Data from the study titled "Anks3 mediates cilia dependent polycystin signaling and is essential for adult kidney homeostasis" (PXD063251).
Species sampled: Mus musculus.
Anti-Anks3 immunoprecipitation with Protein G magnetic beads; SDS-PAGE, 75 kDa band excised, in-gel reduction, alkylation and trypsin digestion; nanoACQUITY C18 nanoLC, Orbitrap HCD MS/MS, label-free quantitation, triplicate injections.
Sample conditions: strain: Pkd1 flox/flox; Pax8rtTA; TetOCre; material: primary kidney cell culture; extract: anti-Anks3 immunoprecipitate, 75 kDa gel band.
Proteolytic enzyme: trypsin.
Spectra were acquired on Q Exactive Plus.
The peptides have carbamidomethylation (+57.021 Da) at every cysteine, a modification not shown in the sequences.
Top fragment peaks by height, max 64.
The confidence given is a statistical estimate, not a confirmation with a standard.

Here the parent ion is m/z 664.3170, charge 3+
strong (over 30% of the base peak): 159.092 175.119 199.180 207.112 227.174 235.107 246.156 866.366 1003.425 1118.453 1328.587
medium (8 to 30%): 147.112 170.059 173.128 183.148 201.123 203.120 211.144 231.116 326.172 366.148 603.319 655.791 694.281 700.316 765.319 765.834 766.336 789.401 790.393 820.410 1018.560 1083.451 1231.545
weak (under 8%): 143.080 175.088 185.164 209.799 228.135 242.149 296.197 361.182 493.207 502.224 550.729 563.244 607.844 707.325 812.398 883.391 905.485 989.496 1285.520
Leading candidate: LLSFMAPIDHTAMSDDAR
How sure: 99%
Mods: none | Molecular formula: C85H135N23O28S2 | Calculated mass: 1989.9288 Da | Matched intensity: 72% | Cleavages seen: 14 of 17 | Source protein: Protein AATF (Aatf, Q9JKX4) | Taxon: Mus musculus | Measured neutral mass: 1989.929 Da
Fragment matches:
m/z 246.156: y2
m/z 199.180: a2
m/z 1328.587: y12
m/z 235.107: int SF
m/z 866.366: y8
m/z 227.174: b2
m/z 207.112: int SF-CO
m/z 1003.425: y9
m/z 175.119: y1
m/z 1118.453: y10
m/z 700.316: y13²⁺
m/z 655.791: y12-H2O²⁺
m/z 366.148: int SFM
m/z 765.319: y7
m/z 766.336: y14²⁺ iso1
m/z 765.834: y14²⁺
m/z 326.172: int PID
m/z 201.123: int LS
m/z 183.148: int PI-CO
m/z 694.281: y6
m/z 1231.545: y11
m/z 173.128: int LS-CO
m/z 211.144: int PI
m/z 550.729: y10-H2O²⁺
m/z 296.197: b3-H2O
m/z 361.182: y3
m/z 563.244: y5
m/z 493.207: y9-H2O²⁺